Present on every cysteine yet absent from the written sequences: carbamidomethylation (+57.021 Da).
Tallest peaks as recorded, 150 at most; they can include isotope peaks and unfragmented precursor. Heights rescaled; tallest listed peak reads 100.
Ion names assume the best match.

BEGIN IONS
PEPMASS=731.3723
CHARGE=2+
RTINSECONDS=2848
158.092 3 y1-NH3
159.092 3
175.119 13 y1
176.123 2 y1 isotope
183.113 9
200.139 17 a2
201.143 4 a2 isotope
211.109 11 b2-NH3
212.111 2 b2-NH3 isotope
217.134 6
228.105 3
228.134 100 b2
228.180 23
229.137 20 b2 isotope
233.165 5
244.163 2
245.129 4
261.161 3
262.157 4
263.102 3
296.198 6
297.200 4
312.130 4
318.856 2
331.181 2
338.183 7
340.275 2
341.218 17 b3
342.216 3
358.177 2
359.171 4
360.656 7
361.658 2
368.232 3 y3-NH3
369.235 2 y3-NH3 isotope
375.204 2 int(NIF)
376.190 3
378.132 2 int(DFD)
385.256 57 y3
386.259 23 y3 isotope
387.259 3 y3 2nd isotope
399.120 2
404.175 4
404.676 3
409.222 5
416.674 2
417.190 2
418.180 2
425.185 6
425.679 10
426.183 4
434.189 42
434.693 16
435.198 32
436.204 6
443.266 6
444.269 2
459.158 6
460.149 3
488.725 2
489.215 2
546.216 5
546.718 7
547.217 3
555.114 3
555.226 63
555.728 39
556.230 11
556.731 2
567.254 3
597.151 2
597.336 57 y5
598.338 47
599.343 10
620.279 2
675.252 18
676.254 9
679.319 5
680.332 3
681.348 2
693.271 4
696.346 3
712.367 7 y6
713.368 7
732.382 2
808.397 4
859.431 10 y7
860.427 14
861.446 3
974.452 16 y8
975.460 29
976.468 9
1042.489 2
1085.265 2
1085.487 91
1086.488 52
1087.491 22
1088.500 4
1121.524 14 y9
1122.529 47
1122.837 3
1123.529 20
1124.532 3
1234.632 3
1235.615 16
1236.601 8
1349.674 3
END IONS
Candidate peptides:
* LNIFDFDPDPLR	near certain, 99%
Modifications: none | Chemical formula: C68H100N16O20 | Precursor error: +0.0 ppm | Cleavages seen: 8 of 11 | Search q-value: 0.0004

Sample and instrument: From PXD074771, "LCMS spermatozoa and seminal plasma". The sample material stems from Equus caballus. Sample details: material: seminal plasma. For digestion, trypsin was used. Instrument used: Q Exactive HF. Fragmentation used: HCD.